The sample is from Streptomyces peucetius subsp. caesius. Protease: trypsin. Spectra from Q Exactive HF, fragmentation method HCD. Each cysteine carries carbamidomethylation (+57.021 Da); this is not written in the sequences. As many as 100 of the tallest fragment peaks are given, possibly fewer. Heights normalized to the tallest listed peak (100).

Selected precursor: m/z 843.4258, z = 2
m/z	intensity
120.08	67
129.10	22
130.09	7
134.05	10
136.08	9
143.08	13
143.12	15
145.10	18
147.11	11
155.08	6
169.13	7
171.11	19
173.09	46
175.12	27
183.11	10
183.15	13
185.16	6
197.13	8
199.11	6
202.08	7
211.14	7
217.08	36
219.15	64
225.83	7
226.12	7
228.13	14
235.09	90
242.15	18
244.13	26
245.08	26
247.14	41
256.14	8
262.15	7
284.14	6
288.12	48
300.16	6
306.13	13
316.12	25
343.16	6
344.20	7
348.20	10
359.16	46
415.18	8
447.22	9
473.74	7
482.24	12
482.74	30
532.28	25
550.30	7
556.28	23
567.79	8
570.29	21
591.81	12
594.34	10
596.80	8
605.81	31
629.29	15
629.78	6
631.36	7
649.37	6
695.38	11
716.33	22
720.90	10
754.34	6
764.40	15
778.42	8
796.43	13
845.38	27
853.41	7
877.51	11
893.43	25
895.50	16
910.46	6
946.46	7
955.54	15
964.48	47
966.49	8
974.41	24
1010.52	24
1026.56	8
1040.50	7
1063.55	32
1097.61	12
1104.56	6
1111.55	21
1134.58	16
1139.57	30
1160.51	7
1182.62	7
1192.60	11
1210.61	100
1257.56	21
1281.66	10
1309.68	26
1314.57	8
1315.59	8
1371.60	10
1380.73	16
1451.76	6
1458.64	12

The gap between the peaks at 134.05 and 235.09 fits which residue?
The difference is 101.04, which corresponds to threonine (T), residue mass 101.05.

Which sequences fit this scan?
VFPIHTTVDEAVAATD (confidence 99%)

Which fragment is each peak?
134.05 is y(1) | 235.09 is y(2) | 306.13 is y(3) | 247.14 is b(2) | 344.20 is b(3) | 594.34 is b(5) | 695.38 is b(6) | 796.43 is b(7) | 895.50 is b(8) | 1139.57 is b(10) | 570.29 is b(10)++ | 1210.61 is b(11) | 605.81 is b(11)++ | 1309.68 is b(12) | 1380.73 is b(13) | 1451.76 is b(14) | 217.08 is y(2)-H2O | 288.12 is y(3)-H2O | 359.16 is y(4)-H2O | 778.42 is b(7)-H2O | 1192.60 is b(11)-H2O | 596.80 is b(11)-H2O++ | 219.15 is a(2) | 1182.62 is a(11) | 143.08 is int. AA | 143.12 is int. AV-CO | 145.10 is int. AT-CO | 155.08 is int. AT-H2O | 171.11 is int. AV | 173.09 is int. AT | 183.15 is int. PI-CO | 211.14 is int. PI | 226.12 is int. AAT-H2O | 242.15 is int. AVA | 244.13 is int. AAT | 245.08 is int. DE | 300.16 is int. EAV | 316.12 is int. DEA | 348.20 is int. PIH | 415.18 is int. VDEA | 550.30 is int. PIHTT | 649.37 is int. PIHTTV | 120.08 is imm. F

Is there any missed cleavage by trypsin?
Missed sites: 0.

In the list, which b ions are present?
b2, b3, b5, b6, b7, b8, b10, b11, b12, b13 and b14.

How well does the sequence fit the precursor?
Referenced to the computed m/z of 843.4227, the error is +3.7 ppm.

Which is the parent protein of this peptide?
Anti-sigma factor antagonist (OGH68_20160, A0ABY6ICG2), residues 102 to 117.